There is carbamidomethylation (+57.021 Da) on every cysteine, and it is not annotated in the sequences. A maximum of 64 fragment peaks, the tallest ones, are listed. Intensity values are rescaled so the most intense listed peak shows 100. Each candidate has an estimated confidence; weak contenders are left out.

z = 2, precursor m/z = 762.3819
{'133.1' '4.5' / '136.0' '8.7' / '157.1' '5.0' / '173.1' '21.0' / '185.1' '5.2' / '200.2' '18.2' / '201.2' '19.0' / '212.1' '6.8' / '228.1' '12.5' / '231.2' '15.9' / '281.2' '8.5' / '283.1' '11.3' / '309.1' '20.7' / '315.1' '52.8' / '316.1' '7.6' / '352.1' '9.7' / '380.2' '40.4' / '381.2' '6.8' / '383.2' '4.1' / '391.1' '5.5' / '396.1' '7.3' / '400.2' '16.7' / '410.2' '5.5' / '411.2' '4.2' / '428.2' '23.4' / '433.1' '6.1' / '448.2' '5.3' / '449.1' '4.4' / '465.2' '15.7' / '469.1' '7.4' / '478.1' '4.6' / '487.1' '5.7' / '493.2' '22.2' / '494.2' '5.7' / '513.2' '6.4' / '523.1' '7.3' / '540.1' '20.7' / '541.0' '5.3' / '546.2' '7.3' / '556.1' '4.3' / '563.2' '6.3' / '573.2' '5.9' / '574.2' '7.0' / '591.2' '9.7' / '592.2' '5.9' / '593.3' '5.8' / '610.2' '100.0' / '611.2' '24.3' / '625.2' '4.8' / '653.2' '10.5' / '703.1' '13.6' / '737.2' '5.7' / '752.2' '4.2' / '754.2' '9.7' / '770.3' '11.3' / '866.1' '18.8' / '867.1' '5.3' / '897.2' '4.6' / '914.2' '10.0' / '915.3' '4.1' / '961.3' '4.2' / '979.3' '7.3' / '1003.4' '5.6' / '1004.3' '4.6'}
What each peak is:
136.0 imm(Y)
173.1 a2
201.2 b2
231.2 y2
315.1 b3
400.2 a4
410.2 b4-H2O
428.2 b4
513.2 y5
563.2 a5
573.2 b5-H2O
574.2 b5-NH3
591.2 b5
610.2 y6
611.2 y6+i
737.2 b6-NH3
754.2 b6
770.3 y7
897.2 b7-NH3
914.2 b7
915.3 b7+i
Top hit: SLNIYYCPPNAIV
Assignment confidence: 98%
Other candidates: none close
Modifications: only the fixed ones
Mass error: +0.2 ppm
Share of listed intensity explained: 48%
Bond coverage: 8 of 12
Species: Drosophila melanogaster
Measured neutral mass: 1522.749 Da
Order not fixed by the main ion series: S1-L2, P9-A11, I12-V13

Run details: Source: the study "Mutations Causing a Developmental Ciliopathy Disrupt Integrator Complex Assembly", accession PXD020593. Organisms in this study: Drosophila melanogaster and Homo sapiens. Experimental condition: strain: S2. The enzyme used for digestion was trypsin. Instrument for these spectra: Orbitrap Fusion. Fragment masses are of low resolution, good to about 0.5 m/z.